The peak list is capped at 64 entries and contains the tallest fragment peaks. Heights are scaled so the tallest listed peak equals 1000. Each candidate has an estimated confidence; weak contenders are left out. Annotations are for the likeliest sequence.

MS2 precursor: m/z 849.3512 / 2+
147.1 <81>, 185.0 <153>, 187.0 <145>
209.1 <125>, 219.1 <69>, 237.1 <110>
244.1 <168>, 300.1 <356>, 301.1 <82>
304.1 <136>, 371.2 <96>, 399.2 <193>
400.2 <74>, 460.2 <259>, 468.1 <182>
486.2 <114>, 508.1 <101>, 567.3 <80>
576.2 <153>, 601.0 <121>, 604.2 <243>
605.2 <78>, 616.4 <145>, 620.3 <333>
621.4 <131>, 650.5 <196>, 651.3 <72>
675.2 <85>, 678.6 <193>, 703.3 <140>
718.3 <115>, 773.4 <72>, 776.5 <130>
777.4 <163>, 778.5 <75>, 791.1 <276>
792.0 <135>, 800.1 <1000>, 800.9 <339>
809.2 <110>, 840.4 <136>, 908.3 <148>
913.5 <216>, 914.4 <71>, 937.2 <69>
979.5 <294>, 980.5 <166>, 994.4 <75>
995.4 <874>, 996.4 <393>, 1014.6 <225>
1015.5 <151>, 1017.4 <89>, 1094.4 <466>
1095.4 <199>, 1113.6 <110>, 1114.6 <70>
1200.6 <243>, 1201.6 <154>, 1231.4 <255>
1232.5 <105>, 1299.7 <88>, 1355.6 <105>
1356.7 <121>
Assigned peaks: [(185.0, "y1"), (460.2, "y4"), (777.4, "y7"), (908.3, "y8"), (995.4, "y9"), (1094.4, "y10"), (1231.4, "y11"), (616.4, "y11^2"), (304.1, "b3"), (604.2, "b5"), (703.3, "b6"), (773.4, "b7-17"), (219.1, "a2"), (576.2, "a5"), (675.2, "a6"), (840.4, "precursor-18^2"), (605.2, "b5 isotope"), (778.5, "y7 isotope"), (996.4, "y9 isotope"), (1095.4, "y10 isotope"), (1232.5, "y11 isotope")]
Peptide: DMGYHVSMMADSTSR(+10.01)
How sure: 99%
Modifications: a heavy SILAC label on R15; Elemental formula: C61[13C]6H106N16[15N]4O25S3; Error: -0.3 ppm; Cleavages seen: 8 of 14; Protein match: V-type proton ATPase catalytic subunit A (ATP6V1A, P38606); Order not fixed by the main ion series: D1-G3, M9-D11, S12-S14

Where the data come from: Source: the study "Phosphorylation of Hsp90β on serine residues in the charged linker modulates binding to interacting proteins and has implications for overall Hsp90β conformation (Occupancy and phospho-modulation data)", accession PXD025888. The material is from Homo sapiens. The instrument in this experiment was Orbitrap Fusion. Expect fragment mass errors of up to 0.5 m/z.